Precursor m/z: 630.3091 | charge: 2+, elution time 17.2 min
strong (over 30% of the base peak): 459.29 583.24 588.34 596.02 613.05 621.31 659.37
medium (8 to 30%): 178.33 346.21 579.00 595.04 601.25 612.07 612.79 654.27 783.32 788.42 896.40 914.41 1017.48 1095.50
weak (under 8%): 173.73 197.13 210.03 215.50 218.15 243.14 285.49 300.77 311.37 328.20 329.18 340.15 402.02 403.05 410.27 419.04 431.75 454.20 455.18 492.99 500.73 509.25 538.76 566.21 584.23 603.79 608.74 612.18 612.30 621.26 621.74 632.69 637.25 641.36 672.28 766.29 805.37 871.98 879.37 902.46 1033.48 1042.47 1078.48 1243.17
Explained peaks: 218.15: y2 +AK, 346.21: y3 +Q, 459.29: y4 +I, 588.34: y5 +E, 659.37: y6 +A, 788.42: y7 +E, 902.46: y8 +N, 1017.48: y9 +D, 509.25: y9^2, 243.14: b2 +EI, 601.25: b5 +DNE, 672.28: b6 +A, 914.41: b8 +EI, 1042.47: b9 +Q, 328.20: y3-H2O, 329.18: y3-NH3, 641.36: y6-H2O, 500.73: y9-NH3^2, 340.15: b3-H2O, 454.20: b4-H2O, 455.18: b4-NH3, 583.24: b5-H2O, 654.27: b6-H2O, 783.32: b7-H2O, 896.40: b8-H2O, 1095.50: b10-H2O, 621.31: prec-H2O^2
Suggested sequence: EIDNEAEIQAK
How sure: very strong
Chemical formula: C52H86N14O22; Calculated mass: 1258.6041 Da; Error: -0.4 ppm; Bond coverage: 8 of 10; Measured neutral mass: 1258.604 Da; Order not fixed by the main ion series: E1-I2, A10-K11

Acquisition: Derived from Staphylococcus aureus. Conditions of this sample: strain: USA300 JE2; material: cells; medium: tryptic soy agar with 100 mM MgCl2; time: 24 h growth; extract: streptavidin enrichment of probe-labelled proteins. The proteins had been digested by trypsin. Fragmentation: CID; instrument: LTQ Orbitrap.